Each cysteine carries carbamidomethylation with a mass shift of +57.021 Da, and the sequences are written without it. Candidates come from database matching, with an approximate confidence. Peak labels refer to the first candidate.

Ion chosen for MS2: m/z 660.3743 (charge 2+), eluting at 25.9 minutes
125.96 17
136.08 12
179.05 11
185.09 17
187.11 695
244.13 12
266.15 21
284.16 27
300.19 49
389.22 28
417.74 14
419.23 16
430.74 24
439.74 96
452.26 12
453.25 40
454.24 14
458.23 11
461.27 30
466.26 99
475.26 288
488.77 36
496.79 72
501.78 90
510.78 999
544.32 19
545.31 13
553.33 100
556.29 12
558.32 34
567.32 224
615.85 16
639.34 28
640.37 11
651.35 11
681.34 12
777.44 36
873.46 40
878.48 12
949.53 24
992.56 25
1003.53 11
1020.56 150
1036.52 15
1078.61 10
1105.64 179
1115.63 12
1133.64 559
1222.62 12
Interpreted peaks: 187.11 -> y2 +PA | 300.19 -> y3 +L | 1078.61 -> y10 | 777.44 -> b6 | 389.22 -> b6 2+ | 878.48 -> b7 +T | 439.74 -> b7 2+ | 949.53 -> b8 +A | 475.26 -> b8 2+ | 1020.56 -> b9 +A | 510.78 -> b9 2+ | 1133.64 -> b10 +L | 567.32 -> b10 2+ | 615.85 -> b11 2+ +P | 430.74 -> b7-H2O 2+ | 466.26 -> b8-H2O 2+ | 1003.53 -> b9-NH3 | 501.78 -> b9-H2O 2+ | 1115.63 -> b10-H2O | 558.32 -> b10-H2O 2+ | 992.56 -> a9 | 1105.64 -> a10 | 244.13 -> int. TAA
Possible peptides:
* IQERLHTAALPA (near certain)
Mods: none
Backbone bonds with an ion: 7 of 11
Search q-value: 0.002
Precursor neutral mass: 1318.734 Da
Order taken from the database: I1-Q2, E3-H6

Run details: Experimental condition: run type: standard; material: synthetic tryptic peptide pool. Instrument = Orbitrap Fusion ETD; fragmentation = HCD. Sample: chemically synthesised peptides.